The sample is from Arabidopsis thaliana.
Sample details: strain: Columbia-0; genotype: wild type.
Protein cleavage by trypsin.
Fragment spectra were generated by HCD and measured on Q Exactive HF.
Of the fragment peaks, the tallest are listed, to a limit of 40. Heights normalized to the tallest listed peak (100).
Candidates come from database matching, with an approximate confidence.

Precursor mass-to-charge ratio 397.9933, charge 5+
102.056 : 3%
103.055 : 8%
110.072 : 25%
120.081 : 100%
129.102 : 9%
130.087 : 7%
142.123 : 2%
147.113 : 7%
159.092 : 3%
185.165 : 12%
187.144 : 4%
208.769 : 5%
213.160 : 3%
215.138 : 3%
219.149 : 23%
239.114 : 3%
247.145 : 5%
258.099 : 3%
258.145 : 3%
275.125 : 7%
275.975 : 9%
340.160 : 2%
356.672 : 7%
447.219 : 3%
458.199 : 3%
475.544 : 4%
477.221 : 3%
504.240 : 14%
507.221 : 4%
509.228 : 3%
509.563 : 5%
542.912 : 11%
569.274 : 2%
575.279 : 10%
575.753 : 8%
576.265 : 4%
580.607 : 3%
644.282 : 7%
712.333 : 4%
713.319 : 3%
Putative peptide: FVLTTHHHWDHAGGNEK
Match confidence: 99%
Also possible: none in contention
Formula: C89H124N28O25; Calculated mass: 1984.9292 Da; Mass error: +0.4 ppm; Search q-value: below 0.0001; Measured neutral mass: 1984.930 Da
Labelled peaks: imm. E 102.056 | imm. H 110.072 | imm. F 120.081 | y1-H2O 129.102 | y1-NH3 130.087 | y1 147.113 | imm. W 159.092 | int. VL-CO 185.165 | int. LT-CO 187.144 | int. VL 213.160 | int. LT 215.138 | a2 219.149 | int. TH 239.114 | b2 247.145 | y2-H2O 258.145 | int. HH 275.125 | int. TTH 340.160 | y7++ 356.672 | y4 447.219 | y12+++ 475.544 | int. TTHH 477.221 | y5 504.240 | y9++ 507.221 | y13+++ 509.228 | y13+++ iso1 509.563 | y14+++ 542.912 | y6 575.279 | y10++ 575.753 | y15+++ 580.607 | y11++ 644.282 | y7 712.333